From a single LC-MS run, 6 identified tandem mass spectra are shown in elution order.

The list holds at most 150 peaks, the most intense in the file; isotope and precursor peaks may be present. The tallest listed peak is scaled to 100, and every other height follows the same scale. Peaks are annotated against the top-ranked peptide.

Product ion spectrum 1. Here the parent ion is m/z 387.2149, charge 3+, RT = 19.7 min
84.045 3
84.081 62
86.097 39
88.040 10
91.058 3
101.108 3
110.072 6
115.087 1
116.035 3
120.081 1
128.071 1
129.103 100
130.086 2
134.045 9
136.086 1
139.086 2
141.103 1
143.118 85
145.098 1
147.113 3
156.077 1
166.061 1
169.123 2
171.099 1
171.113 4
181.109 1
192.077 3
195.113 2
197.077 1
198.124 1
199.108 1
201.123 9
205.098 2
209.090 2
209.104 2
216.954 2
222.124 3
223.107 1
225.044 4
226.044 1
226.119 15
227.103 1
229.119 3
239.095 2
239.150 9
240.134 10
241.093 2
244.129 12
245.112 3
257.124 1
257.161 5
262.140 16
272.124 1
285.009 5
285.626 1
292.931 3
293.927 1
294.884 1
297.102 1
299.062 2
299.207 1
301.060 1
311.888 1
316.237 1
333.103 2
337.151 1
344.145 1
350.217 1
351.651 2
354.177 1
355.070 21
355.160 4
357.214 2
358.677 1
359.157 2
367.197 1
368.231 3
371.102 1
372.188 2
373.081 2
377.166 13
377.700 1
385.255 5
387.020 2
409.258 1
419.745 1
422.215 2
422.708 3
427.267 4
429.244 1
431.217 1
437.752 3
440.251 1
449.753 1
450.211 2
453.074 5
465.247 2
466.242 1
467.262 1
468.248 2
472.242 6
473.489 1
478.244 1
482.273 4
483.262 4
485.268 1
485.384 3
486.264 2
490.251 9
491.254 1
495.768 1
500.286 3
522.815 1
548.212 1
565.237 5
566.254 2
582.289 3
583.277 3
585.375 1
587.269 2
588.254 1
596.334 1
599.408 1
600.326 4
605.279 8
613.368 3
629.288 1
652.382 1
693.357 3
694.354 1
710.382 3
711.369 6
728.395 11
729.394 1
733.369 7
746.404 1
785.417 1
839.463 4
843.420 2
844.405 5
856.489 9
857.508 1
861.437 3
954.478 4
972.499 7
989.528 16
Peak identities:
| m/z | ion |
|---|---|
| 134.045 | y1 |
| 262.140 | y2 |
| 377.166 | y3 |
| 490.251 | y4 |
| 605.279 | y5 |
| 733.369 | y6 |
| 861.437 | y7 |
| 431.217 | y7^2 |
| 989.528 | y8 |
| 171.113 | b2 |
| 299.207 | b3 |
| 427.267 | b4 |
| 449.753 | b8^2 |
| 116.035 | y1-18 |
| 244.129 | y2-18 |
| 245.112 | y2-17 |
| 359.157 | y3-18 |
| 472.242 | y4-18 |
| 587.269 | y5-18 |
| 588.254 | y5-17 |
| 358.677 | y6-17^2 |
| 843.420 | y7-18 |
| 844.405 | y7-17 |
| 422.215 | y7-18^2 |
| 422.708 | y7-17^2 |
| 972.499 | y8-17 |
| 486.264 | y8-18^2 |
| 141.103 | b3-18^2 |
| 409.258 | b4-18 |
| 652.382 | b6-18 |
| 143.118 | a2 |
| 344.145 | int(DID) |
| 357.214 | int(KDI) |
| 372.188 | int(QKD) |
| 385.255 | int(KQK) |
| 500.286 | int(KQKD) |
| 84.045 | Q-17 immonium |
| 84.081 | K-17 immonium |
| 86.097 | L/I immonium |
| 88.040 | D immonium |
| 101.108 | K immonium |
| 491.254 | y4 isotope |
Best match: GIKQKDIDKD - secure, 99%
Intensity explained: 49%
Bonds covered: 8 of 9
Order taken from the database: G1-I2

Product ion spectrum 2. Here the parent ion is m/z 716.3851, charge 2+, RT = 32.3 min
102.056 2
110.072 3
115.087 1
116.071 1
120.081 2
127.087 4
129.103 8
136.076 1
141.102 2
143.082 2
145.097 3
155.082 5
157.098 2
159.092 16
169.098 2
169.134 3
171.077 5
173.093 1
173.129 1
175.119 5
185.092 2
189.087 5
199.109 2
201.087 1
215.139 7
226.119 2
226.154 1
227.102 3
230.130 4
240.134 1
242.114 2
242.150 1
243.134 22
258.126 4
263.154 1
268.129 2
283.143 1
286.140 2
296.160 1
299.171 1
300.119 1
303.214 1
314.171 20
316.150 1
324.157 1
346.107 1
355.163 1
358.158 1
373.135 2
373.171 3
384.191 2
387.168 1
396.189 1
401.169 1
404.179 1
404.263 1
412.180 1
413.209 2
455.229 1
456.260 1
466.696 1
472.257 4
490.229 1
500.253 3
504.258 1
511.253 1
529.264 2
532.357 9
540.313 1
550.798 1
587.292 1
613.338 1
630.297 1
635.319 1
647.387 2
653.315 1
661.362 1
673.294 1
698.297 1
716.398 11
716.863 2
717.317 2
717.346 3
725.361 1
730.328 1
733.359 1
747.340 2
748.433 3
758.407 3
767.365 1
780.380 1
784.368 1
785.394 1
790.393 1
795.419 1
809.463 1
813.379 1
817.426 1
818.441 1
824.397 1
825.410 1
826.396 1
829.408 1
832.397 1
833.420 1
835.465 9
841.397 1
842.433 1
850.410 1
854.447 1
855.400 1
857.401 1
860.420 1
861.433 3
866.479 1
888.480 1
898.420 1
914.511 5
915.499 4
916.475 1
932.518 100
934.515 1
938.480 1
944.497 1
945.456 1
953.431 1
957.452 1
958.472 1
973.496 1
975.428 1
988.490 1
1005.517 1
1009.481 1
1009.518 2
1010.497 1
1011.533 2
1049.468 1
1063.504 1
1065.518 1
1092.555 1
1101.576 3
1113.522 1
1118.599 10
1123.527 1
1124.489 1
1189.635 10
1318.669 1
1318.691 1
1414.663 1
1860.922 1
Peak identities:
| m/z | ion |
|---|---|
| 175.119 | y1 |
| 303.214 | y2 |
| 404.263 | y3 |
| 532.357 | y4 |
| 647.387 | y5 |
| 748.433 | y6 |
| 835.465 | y7 |
| 932.518 | y8 |
| 1118.599 | y9 |
| 1189.635 | y10 |
| 1318.669 | y11 |
| 243.134 | b2 |
| 314.171 | b3 |
| 500.253 | b4 |
| 818.441 | y7-17 |
| 914.511 | y8-18 |
| 915.499 | y8-17 |
| 1101.576 | y9-17 |
| 550.798 | y9-18^2 |
| 296.160 | b3-18 |
| 1010.497 | b9-18 |
| 215.139 | a2 |
| 472.257 | a4 |
| 157.098 | int(PS-28) |
| 171.077 | int(ST-18) |
| 173.093 | int(EA-28) |
| 185.092 | int(PS) |
| 189.087 | int(ST) |
| 201.087 | int(EA) |
| 230.130 | int(AW-28) |
| 258.126 | int(AW) |
| 268.129 | int(PST-18) |
| 286.140 | int(PST) |
| 387.168 | int(EAW) |
| 401.169 | int(PSTD) |
| 529.264 | int(PSTDK) |
| 102.056 | E immonium |
| 159.092 | W immonium |
Best match: LEAWPSTDKTKR - secure, 99%
Intensity explained: 65%
Bonds covered: 11 of 11
Order taken from the database: none

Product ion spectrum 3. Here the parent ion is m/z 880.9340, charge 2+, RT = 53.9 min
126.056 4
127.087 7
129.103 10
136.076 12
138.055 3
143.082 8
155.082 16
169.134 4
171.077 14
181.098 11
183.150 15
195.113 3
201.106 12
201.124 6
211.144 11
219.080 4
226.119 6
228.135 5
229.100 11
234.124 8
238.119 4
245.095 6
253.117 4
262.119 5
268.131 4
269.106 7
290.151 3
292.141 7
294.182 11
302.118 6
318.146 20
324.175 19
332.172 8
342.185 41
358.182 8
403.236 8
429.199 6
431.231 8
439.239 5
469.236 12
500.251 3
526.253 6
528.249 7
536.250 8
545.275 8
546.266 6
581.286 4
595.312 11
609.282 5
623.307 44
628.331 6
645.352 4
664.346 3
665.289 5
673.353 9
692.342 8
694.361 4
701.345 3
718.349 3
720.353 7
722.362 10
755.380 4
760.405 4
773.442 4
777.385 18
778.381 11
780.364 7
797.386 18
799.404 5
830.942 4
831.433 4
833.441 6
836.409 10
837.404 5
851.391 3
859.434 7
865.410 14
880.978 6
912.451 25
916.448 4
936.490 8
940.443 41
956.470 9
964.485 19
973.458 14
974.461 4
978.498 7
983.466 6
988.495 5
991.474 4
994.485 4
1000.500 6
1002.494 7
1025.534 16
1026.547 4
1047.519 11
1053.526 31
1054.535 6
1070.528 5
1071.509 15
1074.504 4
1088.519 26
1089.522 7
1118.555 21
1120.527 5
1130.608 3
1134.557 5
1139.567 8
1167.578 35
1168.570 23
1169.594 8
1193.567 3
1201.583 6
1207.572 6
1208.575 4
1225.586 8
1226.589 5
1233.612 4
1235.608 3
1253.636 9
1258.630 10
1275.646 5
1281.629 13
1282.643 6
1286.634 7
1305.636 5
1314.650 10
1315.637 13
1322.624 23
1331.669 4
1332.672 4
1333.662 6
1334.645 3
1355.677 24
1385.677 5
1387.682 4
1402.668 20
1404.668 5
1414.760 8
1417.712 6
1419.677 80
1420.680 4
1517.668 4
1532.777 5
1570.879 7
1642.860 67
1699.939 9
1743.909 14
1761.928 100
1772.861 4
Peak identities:
| m/z | ion |
|---|---|
| 253.117 | y2 |
| 797.386 | y7 |
| 991.474 | y9 |
| 1088.519 | y10 |
| 1225.586 | y11 |
| 1322.624 | y12 |
| 1419.677 | y13 |
| 1532.777 | y14 |
| 229.100 | b2 |
| 342.185 | b3 |
| 439.239 | b4 |
| 673.353 | b6 |
| 964.485 | b9 |
| 1118.555 | b11 |
| 1281.629 | b12 |
| 780.364 | y7-17 |
| 916.448 | y8-18 |
| 973.458 | y9-18 |
| 1070.528 | y10-18 |
| 1071.509 | y10-17 |
| 536.250 | y10-17^2 |
| 1207.572 | y11-18 |
| 1402.668 | y13-17 |
| 701.345 | y13-18^2 |
| 324.175 | b3-18 |
| 201.106 | a2 |
| 645.352 | a6 |
| 936.490 | a9 |
| 1253.636 | a12 |
| 292.141 | int(HPG) |
| 318.146 | int(PGY) |
| 332.172 | int(PPH) |
| 429.199 | int(HPGH) |
| 431.231 | int(PGYI) |
| 526.253 | int(PHPGH) |
| 545.275 | int(PGYIN) |
| 609.282 | int(PGHPGY) |
| 623.307 | int(PPHPGH) |
| 692.342 | int(PGYINF) |
| 136.076 | Y immonium |
| 974.461 | y9-18 isotope |
| 1089.522 | y10 isotope |
| 1208.575 | y11-18 isotope |
| 1226.589 | y11 isotope |
| 1282.643 | b12 isotope |
| 1420.680 | y13 isotope |
Best match: MPLPPHPGHPGYINFS - secure, 99%
Intensity explained: 37%
Bonds covered: 10 of 15
Order taken from the database: M1-P2, G8-H9, P10-G11, I13-N14, F15-S16

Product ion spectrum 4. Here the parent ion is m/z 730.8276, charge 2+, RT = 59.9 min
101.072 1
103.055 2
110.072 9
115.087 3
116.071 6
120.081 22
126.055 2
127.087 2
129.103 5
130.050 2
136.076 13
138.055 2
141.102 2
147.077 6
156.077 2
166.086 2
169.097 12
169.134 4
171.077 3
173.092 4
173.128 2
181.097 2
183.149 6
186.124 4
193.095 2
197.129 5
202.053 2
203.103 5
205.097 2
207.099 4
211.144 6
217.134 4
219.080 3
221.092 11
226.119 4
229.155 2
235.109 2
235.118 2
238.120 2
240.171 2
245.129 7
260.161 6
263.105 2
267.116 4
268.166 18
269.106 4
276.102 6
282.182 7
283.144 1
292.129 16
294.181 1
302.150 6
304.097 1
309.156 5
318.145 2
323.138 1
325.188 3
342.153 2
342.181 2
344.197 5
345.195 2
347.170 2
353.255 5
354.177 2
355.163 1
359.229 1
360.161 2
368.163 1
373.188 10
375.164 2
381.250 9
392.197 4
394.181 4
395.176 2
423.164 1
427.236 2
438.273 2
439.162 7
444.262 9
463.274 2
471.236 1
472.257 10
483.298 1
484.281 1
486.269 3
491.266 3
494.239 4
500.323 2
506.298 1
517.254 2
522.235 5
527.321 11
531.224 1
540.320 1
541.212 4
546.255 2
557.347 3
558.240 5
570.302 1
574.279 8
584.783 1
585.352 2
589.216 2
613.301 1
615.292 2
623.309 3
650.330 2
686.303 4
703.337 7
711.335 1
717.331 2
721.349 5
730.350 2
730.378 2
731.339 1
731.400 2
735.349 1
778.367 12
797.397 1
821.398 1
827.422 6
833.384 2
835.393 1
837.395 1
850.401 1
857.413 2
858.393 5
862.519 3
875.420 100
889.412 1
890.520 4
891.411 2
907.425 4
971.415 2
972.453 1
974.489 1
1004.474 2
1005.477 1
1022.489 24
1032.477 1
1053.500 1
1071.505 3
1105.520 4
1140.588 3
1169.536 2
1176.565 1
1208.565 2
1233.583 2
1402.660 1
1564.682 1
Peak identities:
| m/z | ion |
|---|---|
| 173.092 | y2 |
| 517.254 | y5 |
| 574.279 | y6 |
| 721.349 | y7 |
| 778.367 | y8 |
| 875.420 | y9 |
| 1022.489 | y10 |
| 1169.536 | y11 |
| 221.092 | b2 |
| 292.129 | b3 |
| 439.162 | b4 |
| 858.393 | y9-17 |
| 1105.520 | y11-64 |
| 1176.565 | y12-64 |
| 1233.583 | y13-64 |
| 375.164 | b4-64 |
| 522.235 | b5-64 |
| 193.095 | a2 |
| 276.102 | int(GAM(ox)) |
| 302.150 | int(FPG) |
| 120.081 | F immonium |
| 136.076 | Y immonium |
Best match: YGAM(ox)FPGFGGMRPG - secure, 99%
Intensity explained: 40%
Bonds covered: 9 of 13
Order taken from the database: Y1-G2, G10-R12, P13-G14

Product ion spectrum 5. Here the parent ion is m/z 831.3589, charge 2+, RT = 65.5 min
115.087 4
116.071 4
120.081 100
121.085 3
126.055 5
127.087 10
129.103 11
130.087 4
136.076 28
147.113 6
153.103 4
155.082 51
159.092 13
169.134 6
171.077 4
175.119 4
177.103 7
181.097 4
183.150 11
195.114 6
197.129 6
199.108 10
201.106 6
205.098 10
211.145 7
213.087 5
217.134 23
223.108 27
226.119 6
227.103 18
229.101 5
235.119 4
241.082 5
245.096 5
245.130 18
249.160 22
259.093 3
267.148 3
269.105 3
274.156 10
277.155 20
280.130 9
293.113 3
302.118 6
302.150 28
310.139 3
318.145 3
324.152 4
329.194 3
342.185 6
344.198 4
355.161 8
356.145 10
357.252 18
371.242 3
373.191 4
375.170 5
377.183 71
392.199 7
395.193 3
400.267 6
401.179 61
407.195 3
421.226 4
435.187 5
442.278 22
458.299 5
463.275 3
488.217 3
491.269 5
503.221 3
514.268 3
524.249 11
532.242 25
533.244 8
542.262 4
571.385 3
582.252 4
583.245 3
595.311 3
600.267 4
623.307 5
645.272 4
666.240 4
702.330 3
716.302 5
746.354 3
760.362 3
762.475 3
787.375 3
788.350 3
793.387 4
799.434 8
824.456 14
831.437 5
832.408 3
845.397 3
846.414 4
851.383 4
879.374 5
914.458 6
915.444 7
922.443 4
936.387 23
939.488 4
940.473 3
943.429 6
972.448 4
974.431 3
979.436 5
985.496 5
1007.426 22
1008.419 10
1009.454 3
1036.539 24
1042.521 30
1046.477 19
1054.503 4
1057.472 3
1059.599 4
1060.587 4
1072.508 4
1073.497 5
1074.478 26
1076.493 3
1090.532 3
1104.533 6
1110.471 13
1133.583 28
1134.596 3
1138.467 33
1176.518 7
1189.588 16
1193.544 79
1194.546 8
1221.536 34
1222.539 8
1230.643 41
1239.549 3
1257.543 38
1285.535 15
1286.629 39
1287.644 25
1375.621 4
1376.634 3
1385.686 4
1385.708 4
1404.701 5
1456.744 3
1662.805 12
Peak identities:
| m/z | ion |
|---|---|
| 223.108 | y2 |
| 280.130 | y3 |
| 377.183 | y4 |
| 524.249 | y5 |
| 401.179 | b3 |
| 645.272 | b5 |
| 716.302 | b6 |
| 879.374 | b7 |
| 936.387 | b8 |
| 1007.426 | b9 |
| 1138.467 | b10 |
| 1285.535 | b11 |
| 205.098 | y2-18 |
| 943.429 | b9-64 |
| 1221.536 | b11-64 |
| 979.436 | a9 |
| 1110.471 | a10 |
| 1257.543 | a11 |
| 302.150 | int(FPG) |
| 120.081 | F immonium |
| 136.076 | Y immonium |
| 121.085 | F immonium isotope |
| 1222.539 | b11-64 isotope |
Best match: REDPM(ox)AYGAMFPGFG - secure, 99%
Intensity explained: 34%
Bonds covered: 10 of 14
Order taken from the database: R1-D3, P4-M5, F14-G15

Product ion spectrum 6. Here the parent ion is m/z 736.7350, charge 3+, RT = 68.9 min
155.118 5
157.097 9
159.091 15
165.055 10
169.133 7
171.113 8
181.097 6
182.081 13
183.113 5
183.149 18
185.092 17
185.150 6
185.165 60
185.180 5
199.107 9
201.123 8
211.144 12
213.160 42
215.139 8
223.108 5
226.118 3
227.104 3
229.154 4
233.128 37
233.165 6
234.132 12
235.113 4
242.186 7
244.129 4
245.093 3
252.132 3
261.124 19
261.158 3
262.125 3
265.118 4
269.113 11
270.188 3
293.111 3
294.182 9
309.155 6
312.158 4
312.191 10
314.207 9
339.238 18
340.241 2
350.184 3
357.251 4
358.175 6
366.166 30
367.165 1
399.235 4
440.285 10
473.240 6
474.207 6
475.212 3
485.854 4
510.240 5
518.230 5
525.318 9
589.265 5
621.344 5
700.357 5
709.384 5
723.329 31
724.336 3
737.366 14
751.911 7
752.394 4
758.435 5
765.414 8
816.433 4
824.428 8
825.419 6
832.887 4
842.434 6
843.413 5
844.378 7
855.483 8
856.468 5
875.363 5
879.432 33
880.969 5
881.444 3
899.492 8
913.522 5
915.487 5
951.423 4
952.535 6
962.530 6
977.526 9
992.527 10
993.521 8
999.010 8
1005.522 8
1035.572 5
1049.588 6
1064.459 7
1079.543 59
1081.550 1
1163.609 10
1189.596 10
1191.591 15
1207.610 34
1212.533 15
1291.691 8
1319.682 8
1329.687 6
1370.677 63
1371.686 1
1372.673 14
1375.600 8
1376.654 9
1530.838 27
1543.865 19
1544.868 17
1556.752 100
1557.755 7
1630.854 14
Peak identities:
| m/z | ion |
|---|---|
| 182.081 | y1 |
| 269.113 | y2 |
| 366.166 | y3 |
| 723.329 | y6 |
| 879.432 | y7 |
| 992.527 | y8 |
| 1079.543 | y9 |
| 1207.610 | y10 |
| 1370.677 | y11 |
| 1556.752 | y12 |
| 213.160 | b2 |
| 314.207 | b3 |
| 1189.596 | y10-18 |
| 185.165 | a2 |
| 157.097 | int(PS-28) |
| 171.113 | int(TP-28) |
| 181.097 | int(TP-18) |
| 183.113 | int(SI-18) |
| 183.149 | int(PL-28) |
| 185.092 | int(PS) |
| 199.107 | int(TP) |
| 201.123 | int(SI) |
| 211.144 | int(PL) |
| 215.139 | int(LT) |
| 233.128 | int(PY-28) |
| 242.186 | int(LK) |
| 261.124 | int(PY) |
| 294.182 | int(LTP-18) |
| 312.191 | int(LTP) |
| 339.238 | int(PLK) |
| 358.175 | int(PPY) |
| 440.285 | int(TPLK) |
| 525.318 | int(PLKW) |
| 159.091 | W immonium |
| 234.132 | int(PY-28) isotope |
| 262.125 | int(PY) isotope |
| 340.241 | int(PLK) isotope |
| 724.336 | y6 isotope |
| 1371.686 | y11 isotope |
| 1557.755 | y12 isotope |
Best match: VLTPLKWYQSIRPPYPSY - secure, 99%
Intensity explained: 60%
Bonds covered: 12 of 17
Order taken from the database: V1-L2, P4-K6, P13-Y15

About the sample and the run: Derived from Homo sapiens. The study tests whether LC-MS/MS peptidomics of tooth enamel can estimate the sex of human remains by detecting X- and Y-chromosome amelogenin peptides. Teeth from 23 individuals of different archaeological age, preservation state and tooth generation (deciduous and permanent) were acid-etched and analysed. Two teeth were etched three times in succession; the others were etched once. Enamel etched with 1.5 M HCl (three 4-min or one 10-min incubation), dried, desalted on SDB-XC StageTips; nanoLC on 50 cm C18 column, Q Exactive Plus, data-dependent HCD MS/MS. Peptides analyzed as is, no protease digest.